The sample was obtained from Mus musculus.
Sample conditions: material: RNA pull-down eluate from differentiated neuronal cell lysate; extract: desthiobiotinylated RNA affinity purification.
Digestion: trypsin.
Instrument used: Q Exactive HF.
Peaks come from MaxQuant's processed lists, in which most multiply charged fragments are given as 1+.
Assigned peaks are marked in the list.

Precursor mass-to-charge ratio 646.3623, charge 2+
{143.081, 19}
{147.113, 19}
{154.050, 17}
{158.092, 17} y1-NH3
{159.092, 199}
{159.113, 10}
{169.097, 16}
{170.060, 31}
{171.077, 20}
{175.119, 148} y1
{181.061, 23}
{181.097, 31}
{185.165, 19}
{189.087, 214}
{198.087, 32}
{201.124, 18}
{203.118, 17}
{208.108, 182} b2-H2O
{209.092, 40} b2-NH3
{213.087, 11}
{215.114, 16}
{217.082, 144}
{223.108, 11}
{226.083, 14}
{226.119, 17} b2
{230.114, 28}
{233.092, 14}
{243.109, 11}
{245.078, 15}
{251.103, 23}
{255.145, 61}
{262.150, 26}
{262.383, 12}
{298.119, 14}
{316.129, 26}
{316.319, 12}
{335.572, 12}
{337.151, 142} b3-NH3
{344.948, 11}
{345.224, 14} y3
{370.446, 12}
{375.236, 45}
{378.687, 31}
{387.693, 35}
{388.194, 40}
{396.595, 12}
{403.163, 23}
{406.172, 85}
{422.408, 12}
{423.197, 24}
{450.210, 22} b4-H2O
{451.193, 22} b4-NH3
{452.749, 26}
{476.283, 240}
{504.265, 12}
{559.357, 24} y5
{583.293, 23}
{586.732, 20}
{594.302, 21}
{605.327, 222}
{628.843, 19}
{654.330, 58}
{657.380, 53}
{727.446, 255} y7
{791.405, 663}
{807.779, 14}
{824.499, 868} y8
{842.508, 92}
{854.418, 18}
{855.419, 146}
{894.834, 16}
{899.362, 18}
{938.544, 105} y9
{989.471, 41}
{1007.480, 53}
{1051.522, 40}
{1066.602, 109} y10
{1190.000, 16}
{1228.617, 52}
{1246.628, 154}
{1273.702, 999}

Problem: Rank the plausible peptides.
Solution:
1. QPQNPPATIGIR: high, 99%

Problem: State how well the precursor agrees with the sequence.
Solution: Theoretical m/z = 646.3595, thus error = +4.3 ppm.